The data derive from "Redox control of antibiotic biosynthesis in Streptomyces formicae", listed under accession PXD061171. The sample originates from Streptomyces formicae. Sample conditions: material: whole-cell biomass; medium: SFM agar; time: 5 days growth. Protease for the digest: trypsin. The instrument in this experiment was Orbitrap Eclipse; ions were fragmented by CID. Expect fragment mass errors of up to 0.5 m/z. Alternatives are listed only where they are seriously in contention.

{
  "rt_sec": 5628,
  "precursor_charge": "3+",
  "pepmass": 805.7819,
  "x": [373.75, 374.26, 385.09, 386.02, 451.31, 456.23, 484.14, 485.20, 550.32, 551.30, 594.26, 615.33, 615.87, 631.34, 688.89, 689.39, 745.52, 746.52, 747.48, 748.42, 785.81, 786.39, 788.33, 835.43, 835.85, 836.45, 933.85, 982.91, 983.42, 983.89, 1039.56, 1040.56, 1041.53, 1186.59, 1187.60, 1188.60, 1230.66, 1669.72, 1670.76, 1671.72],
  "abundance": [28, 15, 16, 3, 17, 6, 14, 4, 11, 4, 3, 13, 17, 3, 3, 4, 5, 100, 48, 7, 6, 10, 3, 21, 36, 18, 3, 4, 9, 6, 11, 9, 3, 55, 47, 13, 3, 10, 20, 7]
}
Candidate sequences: {"[+304.2071]-LLSEYEFPGDDVPVVK[+304.2071]": "fairly confident, 90%"}
Molecular formula: C100[13C]14H177N19[15N]4O33
Calculated monoisotopic mass: 2414.3230 Da
Intensity explained: 59%
Backbone bonds with an ion: 6 of 15
Protein match: Elongation factor Tu (tuf, A0A291QDM5)
Termini: one end was not made by the enzyme
Residues the ladder does not order: L1-E6, P8-D11, P13-V14
Fragment matches: 451.31 y1+, 550.32 y2+, 746.52 y4+, 373.75 y4++, 615.33 y9++, 688.89 y10++, 1039.56 b6+, 1186.59 b7+, 785.81 b11++, 1669.72 b12+, 835.85 b12++, 983.42 b15++, 631.34 y3-H2O+, 551.30 y2+ M+1, 1040.56 b6+ M+1, 1187.60 b7+ M+1